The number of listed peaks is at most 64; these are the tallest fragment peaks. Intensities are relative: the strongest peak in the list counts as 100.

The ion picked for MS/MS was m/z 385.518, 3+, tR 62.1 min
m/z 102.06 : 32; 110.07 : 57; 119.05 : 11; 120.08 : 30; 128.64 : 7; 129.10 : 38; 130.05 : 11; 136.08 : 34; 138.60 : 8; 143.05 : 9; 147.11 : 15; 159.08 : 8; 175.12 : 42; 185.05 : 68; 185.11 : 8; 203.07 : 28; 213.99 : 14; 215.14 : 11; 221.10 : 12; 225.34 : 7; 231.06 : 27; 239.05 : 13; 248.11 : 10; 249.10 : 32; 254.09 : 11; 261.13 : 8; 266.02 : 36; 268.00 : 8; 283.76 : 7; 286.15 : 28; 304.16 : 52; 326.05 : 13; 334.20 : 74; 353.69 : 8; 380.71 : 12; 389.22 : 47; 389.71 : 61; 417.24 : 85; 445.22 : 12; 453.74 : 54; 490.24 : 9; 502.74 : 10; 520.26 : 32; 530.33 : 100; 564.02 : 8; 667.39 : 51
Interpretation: DDEQHLLER (firm)
Mods: none
Molecular formula: C47H75N15O19
Share of listed intensity explained: 61%
Species: Homo sapiens
Residues whose order the peaks leave open: E3-Q4
Assigned peaks: 102.06 [immonium E], 110.07 [immonium H], 175.12 [y1], 203.07 [a2], 231.06 [b2], 286.15 [y2-H2O], 304.16 [y2], 334.20 [y5²⁺], 389.22 [y6-H2O²⁺], 389.71 [y6-NH3²⁺], 417.24 [y3], 453.74 [y7-H2O²⁺], 520.26 [y8²⁺], 530.33 [y4], 667.39 [y5]

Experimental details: Origin (species): Homo sapiens. Sample details: material: colorectal tissue, microdissected cells (FFPE); clinical group: normal mucosa. The proteins had been digested by trypsin. Fragmentation technique: HCD.